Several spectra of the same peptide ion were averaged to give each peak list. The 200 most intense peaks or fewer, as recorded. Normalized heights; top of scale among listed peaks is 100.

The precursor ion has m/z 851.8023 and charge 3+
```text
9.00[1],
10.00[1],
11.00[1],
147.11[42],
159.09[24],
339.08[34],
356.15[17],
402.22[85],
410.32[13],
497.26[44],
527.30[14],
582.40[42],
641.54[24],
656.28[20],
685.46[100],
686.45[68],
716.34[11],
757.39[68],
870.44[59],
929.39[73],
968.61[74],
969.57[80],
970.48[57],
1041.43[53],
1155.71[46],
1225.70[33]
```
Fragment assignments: 147.11 y1, 402.22 y4, 685.46 y7, 968.61 y10, 1225.70 y13, 870.44 y18++, 929.39 b8, 497.26 y5-H2O, 656.28 b12-NH3++ or b12-H2O++
Sequence: SHLVFN(deam)DDIQGTASVVLAGLLAALK [0.70]; or SHLVFNDDIQ(deam)GTASVVLAGLLAALK [0.15]
Too few site-determining ions to place the modification firmly.
Protein match: NADP-dependent malic enzyme, chloroplastic (MOD1, P16243)
Taxon: Zea mays

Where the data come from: Species sampled: Zea mays. Fragmentation: HCD. The fragment scans are low resolution (about ±0.5 m/z).